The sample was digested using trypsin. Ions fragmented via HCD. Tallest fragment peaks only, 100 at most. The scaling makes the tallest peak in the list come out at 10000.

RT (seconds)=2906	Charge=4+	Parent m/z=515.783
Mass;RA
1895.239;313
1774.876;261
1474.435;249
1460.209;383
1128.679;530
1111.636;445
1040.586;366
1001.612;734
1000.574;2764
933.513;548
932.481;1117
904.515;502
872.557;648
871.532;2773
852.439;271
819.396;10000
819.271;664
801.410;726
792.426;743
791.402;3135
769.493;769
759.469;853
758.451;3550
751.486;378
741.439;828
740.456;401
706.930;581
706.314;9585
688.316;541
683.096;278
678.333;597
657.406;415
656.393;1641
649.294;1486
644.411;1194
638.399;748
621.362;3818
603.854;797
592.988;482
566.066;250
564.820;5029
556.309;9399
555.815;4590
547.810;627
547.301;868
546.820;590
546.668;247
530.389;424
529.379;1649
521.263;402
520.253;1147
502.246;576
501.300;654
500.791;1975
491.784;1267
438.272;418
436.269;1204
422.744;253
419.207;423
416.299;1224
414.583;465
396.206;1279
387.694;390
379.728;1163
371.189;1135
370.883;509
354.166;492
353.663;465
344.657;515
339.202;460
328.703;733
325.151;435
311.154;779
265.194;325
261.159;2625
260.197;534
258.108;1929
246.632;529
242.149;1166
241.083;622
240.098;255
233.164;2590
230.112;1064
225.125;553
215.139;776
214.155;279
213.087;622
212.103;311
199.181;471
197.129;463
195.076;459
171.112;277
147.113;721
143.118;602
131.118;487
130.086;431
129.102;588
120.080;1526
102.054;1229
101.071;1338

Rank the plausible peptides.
{"FRDTEGLIQEINDLRLK": "99%"}

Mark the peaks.
101.07 -> imm Q; 102.05 -> imm E; 120.08 -> imm F; 129.10 -> y1-H2O+; 130.09 -> y1-NH3+; 143.12 -> internal GL-CO; 147.11 -> y1+; 171.11 -> internal GL; 214.16 -> internal IQ-CO; 230.11 -> internal QE-CO; 240.10 -> internal QE-H2O; 242.15 -> internal IQ; 258.11 -> internal QE; 260.20 -> y2+; 265.19 -> y4++; 325.15 -> b5++; 344.66 -> b6-H2O++; 353.66 -> b6++; 371.19 -> internal IQE; 379.73 -> y6++; 414.58 -> y10+++; 416.30 -> y3+; 419.21 -> b3+; 436.27 -> y7++; 491.78 -> y8-H2O++; 500.79 -> y8++; 502.25 -> b4-H2O+; 520.25 -> b4+; 529.38 -> y4+; 555.82 -> y9-H2O++; 556.31 -> y9-NH3++; 564.82 -> y9++; 621.36 -> y10++; 644.41 -> y5+; 649.29 -> b5+; 706.31 -> b6+; 758.45 -> y6+; 791.40 -> a7+; 819.40 -> b7+; 871.53 -> y7+; 932.48 -> b8+; 1000.57 -> y8+

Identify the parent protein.
Liprin-beta-1 (PPFIBP1, Q86W92), residues 197 to 213.

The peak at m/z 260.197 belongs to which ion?
At m/z 260.197: y2+, corresponding to the last 2 residues (LK), charge 1+.

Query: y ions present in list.
y1, y2, y3, y4, y5, y6, y7, y8, y9 and y10.

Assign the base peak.
Peak m/z 819.396 -> b7+: the first 7 residues (FRDTEGL), charge 1+.